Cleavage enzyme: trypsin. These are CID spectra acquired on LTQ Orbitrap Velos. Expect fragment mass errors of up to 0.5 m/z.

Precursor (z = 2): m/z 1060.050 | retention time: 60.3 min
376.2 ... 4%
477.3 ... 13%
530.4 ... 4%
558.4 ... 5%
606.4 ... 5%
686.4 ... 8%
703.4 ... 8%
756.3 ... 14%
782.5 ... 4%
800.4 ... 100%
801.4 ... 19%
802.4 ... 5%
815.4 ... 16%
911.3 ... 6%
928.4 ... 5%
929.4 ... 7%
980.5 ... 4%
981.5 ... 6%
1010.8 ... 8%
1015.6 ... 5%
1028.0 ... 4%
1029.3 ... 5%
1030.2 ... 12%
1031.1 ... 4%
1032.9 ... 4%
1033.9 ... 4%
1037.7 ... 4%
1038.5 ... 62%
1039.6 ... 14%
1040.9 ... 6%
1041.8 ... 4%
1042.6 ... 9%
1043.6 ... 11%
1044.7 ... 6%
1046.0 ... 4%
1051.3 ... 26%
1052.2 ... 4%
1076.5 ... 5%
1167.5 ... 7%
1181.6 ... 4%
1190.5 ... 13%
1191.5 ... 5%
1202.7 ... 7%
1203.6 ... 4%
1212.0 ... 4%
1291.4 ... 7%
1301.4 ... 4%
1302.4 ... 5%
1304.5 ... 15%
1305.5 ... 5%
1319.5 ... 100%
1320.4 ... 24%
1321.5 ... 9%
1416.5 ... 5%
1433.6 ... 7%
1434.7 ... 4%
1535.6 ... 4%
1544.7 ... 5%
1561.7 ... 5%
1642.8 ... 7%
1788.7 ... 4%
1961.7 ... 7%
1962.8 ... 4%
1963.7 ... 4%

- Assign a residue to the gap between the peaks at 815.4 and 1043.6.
  The observed gap, 228.2, agrees with the residue mass of cysteine (C) with N-ethylmaleimide, 228.1.

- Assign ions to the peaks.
  376.2 = y1 +K(+229.16) | 477.3 = y2 +T | 606.4 = y3 +E | 703.4 = y4 +P | 800.4 = y5 +P | 929.4 = y6 +E | 1076.5 = y7 +F | 1304.5 = y8 +C(+125.05) | 1433.6 = y9 +E | 1561.7 = y10 +Q | 1788.7 = y12 +NL | 558.4 = b3 +(+229.16)-TNL | 815.4 = b5 +QE | 1043.6 = b6 +C(+125.05) | 1190.5 = b7 +F | 1319.5 = b8 +E | 1642.8 = b11 +PPE | 782.5 = y5-H2O | 1544.7 = y10-NH3 | 530.4 = a3 | 1051.3 = p-H2O(2+) | 801.4 = y5+i | 1044.7 = b6+i | 1191.5 = b7+i | 1305.5 = y8+i | 1320.4 = b8+i | 1434.7 = y9+i

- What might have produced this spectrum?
  - (+229.16)-TNLQEC(+125.05)FEPPETK(+229.16) (prob. 99%)